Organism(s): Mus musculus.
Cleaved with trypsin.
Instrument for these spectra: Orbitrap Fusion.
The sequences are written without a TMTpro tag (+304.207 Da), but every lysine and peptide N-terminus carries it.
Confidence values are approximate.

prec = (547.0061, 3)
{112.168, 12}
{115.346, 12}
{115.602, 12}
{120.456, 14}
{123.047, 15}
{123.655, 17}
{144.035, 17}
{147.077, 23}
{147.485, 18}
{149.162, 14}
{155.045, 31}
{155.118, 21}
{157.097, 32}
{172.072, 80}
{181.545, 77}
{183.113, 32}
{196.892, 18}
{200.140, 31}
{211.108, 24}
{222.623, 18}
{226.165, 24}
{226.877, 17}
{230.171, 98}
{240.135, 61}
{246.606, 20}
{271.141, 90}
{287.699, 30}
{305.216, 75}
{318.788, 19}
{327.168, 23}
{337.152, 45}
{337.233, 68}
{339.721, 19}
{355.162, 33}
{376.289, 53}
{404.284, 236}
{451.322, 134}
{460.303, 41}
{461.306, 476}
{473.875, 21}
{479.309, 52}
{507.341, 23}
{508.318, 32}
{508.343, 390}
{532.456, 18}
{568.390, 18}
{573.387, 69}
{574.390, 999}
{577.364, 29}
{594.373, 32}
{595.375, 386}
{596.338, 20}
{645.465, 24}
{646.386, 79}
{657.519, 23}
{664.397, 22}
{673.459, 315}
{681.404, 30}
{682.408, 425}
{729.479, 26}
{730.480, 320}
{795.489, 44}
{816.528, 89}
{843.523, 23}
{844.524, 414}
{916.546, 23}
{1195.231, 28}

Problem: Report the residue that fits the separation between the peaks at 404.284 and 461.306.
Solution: Gap of 57.022 observed, consistent with residue mass 57.021 for glycine (G).

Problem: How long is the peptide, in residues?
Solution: Length: 11 residues.

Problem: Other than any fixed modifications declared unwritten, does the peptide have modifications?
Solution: No, none.

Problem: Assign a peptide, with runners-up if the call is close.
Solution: {"VGIVGNLSSGK": "99%"}

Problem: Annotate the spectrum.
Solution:
451.322 → y1
226.165 → y1²⁺
508.343 → y2
595.375 → y3
682.408 → y4
795.489 → y5
404.284 → b1
461.306 → b2
574.390 → b3
673.459 → b4
730.480 → b5
844.524 → b6
577.364 → y3-H2O
664.397 → y4-H2O
376.289 → a1
645.465 → a4
816.528 → a6
157.097 → int(VG)
172.072 → int(GN)
271.141 → int(VGN)
305.216 → whole tag

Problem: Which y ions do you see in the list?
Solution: y1, y2, y3, y4 and y5.

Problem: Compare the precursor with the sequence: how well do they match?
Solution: The error is +0.2 ppm, given a calculated m/z of 547.0060.